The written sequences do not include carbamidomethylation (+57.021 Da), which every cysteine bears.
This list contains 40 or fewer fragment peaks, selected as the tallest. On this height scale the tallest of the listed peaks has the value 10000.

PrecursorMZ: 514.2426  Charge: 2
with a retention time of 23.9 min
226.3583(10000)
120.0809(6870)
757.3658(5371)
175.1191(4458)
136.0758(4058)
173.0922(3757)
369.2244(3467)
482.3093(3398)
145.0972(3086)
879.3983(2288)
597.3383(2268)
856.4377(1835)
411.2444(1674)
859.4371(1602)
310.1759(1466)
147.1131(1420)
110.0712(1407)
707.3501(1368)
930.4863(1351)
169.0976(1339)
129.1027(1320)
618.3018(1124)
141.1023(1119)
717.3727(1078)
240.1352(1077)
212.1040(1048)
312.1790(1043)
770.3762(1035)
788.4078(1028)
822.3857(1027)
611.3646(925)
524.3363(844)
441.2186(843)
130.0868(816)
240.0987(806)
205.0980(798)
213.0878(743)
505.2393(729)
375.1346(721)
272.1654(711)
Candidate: QESELMYK - fairly confident
Elemental formula: C44H70N10O16S | Theoretical neutral mass: 1026.4692 Da | Share of listed intensity explained: 15% | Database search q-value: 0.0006 | Species: Homo sapiens | Observed mass: 1026.471 Da
Peak annotations:
- y1, 147.1131
- y2, 310.1759
- y3, 441.2186
- y6, 770.3762
- y1-H2O, 129.1027
- y1-NH3, 130.0868
- b2-H2O, 240.0987
- parent-H2O++, 505.2393
- imm(Y), 136.0758
Apparently also in the isolation window: TAVCDIPPR, 2+, precursor 514.76. Ions: b2 173.0922, y1 175.1191, y3 369.2244, y4 482.3093, y5 597.3383, y6 757.3658, y7 856.4377

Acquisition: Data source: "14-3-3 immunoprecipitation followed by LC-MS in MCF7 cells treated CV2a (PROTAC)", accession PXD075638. Organism: Homo sapiens. Experimental condition: strain: MCF7; material: cells; extract: pan-14-3-3 immunoprecipitation. Protease for the digest: trypsin. Acquisition: HCD on Orbitrap Exploris 480.